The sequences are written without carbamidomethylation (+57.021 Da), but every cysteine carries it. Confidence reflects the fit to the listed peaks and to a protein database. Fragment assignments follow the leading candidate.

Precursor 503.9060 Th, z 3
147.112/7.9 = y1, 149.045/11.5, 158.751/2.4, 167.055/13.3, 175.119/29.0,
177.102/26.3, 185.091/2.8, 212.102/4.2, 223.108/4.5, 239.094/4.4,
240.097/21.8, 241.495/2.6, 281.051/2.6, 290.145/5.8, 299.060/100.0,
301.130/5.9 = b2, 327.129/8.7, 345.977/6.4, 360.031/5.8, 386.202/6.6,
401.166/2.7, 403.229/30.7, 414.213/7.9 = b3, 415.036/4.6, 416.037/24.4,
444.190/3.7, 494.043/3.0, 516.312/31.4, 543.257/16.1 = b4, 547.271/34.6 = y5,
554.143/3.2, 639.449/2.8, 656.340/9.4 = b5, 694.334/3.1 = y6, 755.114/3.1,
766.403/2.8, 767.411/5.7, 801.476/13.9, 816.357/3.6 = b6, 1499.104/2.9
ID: YHIEICFPSSEK
Probability: 0.99
Modifications: only the fixed ones; Bond coverage: 7 of 11; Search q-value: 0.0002; Taxon: Caenorhabditis elegans; Measured neutral mass: 1508.696 Da

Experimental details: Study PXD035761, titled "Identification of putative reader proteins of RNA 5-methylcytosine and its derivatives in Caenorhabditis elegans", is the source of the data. Organism(s): Caenorhabditis elegans. The sample: material: whole worm lysate, RNA bait pulldown; time: gravid adult; medium: NGM plates with E. coli HB101. Digestion protease: trypsin. Instrument used: Q Exactive. The software merged each recognised isotope cluster into one peak at charge 1.